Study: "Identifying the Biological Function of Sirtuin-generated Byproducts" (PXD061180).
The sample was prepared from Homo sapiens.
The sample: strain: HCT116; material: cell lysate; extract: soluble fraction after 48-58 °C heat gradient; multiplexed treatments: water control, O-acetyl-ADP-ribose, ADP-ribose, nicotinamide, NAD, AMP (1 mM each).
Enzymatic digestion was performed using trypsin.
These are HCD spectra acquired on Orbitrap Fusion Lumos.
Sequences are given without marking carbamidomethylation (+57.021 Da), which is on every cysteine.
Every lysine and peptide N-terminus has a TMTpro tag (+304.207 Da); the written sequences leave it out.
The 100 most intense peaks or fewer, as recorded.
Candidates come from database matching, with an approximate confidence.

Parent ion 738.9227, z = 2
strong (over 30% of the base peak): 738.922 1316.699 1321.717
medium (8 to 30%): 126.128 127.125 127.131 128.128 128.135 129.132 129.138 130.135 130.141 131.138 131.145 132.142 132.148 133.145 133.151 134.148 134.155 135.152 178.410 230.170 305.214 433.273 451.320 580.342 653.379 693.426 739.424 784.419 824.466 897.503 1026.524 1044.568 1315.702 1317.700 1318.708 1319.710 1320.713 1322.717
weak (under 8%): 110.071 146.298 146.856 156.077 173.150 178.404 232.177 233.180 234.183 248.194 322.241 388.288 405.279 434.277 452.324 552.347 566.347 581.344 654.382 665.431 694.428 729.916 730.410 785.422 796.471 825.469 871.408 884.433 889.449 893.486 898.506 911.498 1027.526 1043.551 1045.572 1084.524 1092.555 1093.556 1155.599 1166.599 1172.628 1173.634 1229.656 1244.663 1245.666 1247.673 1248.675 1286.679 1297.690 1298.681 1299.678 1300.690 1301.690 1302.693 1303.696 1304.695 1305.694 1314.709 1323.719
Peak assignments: 738.922 -> precursor^2; 128.135 -> reporter ion; 132.148 -> reporter ion; 134.148 -> reporter ion; 132.142 -> reporter ion; 127.131 -> reporter ion; 129.132 -> reporter ion; 133.151 -> reporter ion; 133.145 -> reporter ion; 131.145 -> reporter ion; 130.141 -> reporter ion; 128.128 -> reporter ion; 130.135 -> reporter ion; 129.138 -> reporter ion; 127.125 -> reporter ion; 451.320 -> y1; 131.138 -> reporter ion; 433.273 -> b1; 126.128 -> reporter ion; 134.155 -> reporter ion; 693.426 -> b3; 135.152 -> reporter ion; 739.424 -> precursor^2 M+1; 653.379 -> y3; 580.342 -> b2; 1026.524 -> b6; 824.466 -> b4; 784.419 -> y4; 1044.568 -> y6; 897.503 -> y5; 305.214 -> whole tag; 566.347 -> y2; 911.498 -> b5; 405.279 -> a1; 665.431 -> a3; 552.347 -> a2; 1027.526 -> b6 M+1; 1045.572 -> y6 M+1; 694.428 -> b3 M+1; 796.471 -> a4; 730.410 -> precursor-NH3^2; 729.916 -> precursor-H2O^2; 825.469 -> b4 M+1; 898.506 -> y5 M+1; 785.422 -> y4 M+1; 581.344 -> b2 M+1; 452.324 -> y1 M+1; 654.382 -> y3 M+1; 434.277 -> b1 M+1; 893.486 -> b5-H2O
Best match: QFLMSDK - 99%
Elemental formula: C54[13C]14H111N11[15N]4O18S; Mass error: +0.3 ppm; Explained intensity: 74%; Bond coverage: 6 of 6; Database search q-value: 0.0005; Source protein: Beta-arrestin-1 (ARRB1, P49407); Taxon: Homo sapiens; Neutral mass: 1475.831 Da